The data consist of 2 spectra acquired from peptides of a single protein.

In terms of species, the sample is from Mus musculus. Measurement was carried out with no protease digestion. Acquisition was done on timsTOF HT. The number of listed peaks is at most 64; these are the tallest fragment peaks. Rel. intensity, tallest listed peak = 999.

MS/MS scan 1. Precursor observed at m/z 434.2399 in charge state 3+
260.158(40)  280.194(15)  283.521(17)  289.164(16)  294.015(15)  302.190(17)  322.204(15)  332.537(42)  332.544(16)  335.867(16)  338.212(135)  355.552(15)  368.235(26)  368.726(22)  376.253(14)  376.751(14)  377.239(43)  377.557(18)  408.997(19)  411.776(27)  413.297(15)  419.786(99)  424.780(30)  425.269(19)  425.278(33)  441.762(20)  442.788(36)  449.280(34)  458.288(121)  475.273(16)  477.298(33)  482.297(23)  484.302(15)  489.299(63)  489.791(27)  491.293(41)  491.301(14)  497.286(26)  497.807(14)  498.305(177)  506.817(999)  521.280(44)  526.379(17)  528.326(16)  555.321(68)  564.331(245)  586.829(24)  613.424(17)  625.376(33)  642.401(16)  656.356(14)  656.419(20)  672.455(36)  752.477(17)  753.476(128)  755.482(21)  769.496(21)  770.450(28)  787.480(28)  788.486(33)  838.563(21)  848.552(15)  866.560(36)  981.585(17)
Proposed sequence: [Acetyl]-MDPKDRKKIQ, probability 0.99
Peak labels: y(8)++ (506.817) | y(9)++ (564.331) | y(8)-NH3++ (498.305) | y(8)+++ (338.212) | int(PKDRKK) (753.476) | y(7)++ (458.288) | y(9)-H2O++ (555.321) | b(8)++ (521.280) | y(2) (260.158) | y(5) (672.455) | int(PKDRK) (625.376) | y(6)-NH3 (770.450) | y(6) (787.480) | int(PKDR) (497.286) | int(KDRK) (528.326) | int(RKK) (413.297) | y(8)-H2O++ (497.807)

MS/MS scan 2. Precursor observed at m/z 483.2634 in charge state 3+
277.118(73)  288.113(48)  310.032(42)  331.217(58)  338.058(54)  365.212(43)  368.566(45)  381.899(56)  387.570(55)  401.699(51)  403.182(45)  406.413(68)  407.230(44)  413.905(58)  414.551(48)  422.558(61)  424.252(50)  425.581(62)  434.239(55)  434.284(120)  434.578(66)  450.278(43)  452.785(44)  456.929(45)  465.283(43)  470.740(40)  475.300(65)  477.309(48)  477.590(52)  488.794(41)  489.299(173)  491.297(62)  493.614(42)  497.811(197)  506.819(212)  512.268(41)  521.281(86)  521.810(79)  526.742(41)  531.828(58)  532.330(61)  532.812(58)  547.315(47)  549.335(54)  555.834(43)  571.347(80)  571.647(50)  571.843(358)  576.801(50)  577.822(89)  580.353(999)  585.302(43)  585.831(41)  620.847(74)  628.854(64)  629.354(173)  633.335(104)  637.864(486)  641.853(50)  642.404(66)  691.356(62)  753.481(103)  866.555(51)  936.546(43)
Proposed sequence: [Acetyl]-MDPKDRKKIQF, probability 0.99
Peak labels: y(9)++ (580.353) | y(10)++ (637.864) | y(9)-NH3++ (571.843) | y(10)-NH3++ (629.354) | b(10)-NH3++ (633.335) | b(9)++ (577.822) | b(8)++ (521.281) | y(9)-H2O++ (571.347) | y(2)-NH3 (277.118) | y(10)+++ (425.581) | y(8)++ iso1 (532.330) | y(8)++ (531.828) | precursor-NH3+++ (477.590) | b(10)++ (641.853) | y(3) (407.230)

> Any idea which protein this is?
Protein phosphatase 1 regulatory subunit 1B (Ppp1r1b, Q60829).

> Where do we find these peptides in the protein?
MDPKDRKKIQ (1-10), MDPKDRKKIQF (1-11).

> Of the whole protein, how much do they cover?
Covered: 11 of 194 residues = 6%.